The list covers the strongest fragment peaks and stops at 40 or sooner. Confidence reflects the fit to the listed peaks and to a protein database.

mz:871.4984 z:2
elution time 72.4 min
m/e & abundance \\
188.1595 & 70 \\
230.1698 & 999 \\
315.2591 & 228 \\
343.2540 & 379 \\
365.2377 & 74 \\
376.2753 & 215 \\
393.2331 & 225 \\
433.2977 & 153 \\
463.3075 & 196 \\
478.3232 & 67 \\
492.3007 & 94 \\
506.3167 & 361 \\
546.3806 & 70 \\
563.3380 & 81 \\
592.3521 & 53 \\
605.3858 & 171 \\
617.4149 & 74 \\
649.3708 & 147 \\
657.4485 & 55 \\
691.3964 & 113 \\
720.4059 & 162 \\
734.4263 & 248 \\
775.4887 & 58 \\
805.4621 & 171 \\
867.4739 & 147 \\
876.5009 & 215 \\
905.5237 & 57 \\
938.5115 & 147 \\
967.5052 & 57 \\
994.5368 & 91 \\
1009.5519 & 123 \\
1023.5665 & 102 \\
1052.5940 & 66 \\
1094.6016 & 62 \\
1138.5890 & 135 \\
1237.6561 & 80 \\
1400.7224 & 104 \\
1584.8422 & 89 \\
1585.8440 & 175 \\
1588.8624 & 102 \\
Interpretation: [TMT6plex]-YVAQFEASALGK[TMT6plex]
Estimated confidence: 0.99
Mods: a TMT 6/10/11-plex tag on the N-terminus and a TMT 6/10/11-plex tag on K12 | Molecular formula: C75[13C]8H130N16[15N]2O22 | Mass error: +0.4 ppm | Bond coverage: 9 of 11 | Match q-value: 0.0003 | Source protein: Apolipoprotein A-I (APOA1, P15497) | Location: 52-63 | Peptide ends: one end was not made by the enzyme
Assignments:
intact tag	230.1698
a1	365.2377
y1	376.2753
b1	393.2331
y2	433.2977
b2	492.3007
y3	546.3806
b3	563.3380
y4	617.4149
b4	691.3964
y6	775.4887
b6	967.5052

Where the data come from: The study covers Homo sapiens and Mus musculus. The sample: method: TMT isobaric labelling, high pH reversed-phase fractionation, nanoLC-MS/MS DDA; fraction: fraction 3. The sample was digested using trypsin. Method used for fragmentation: HCD.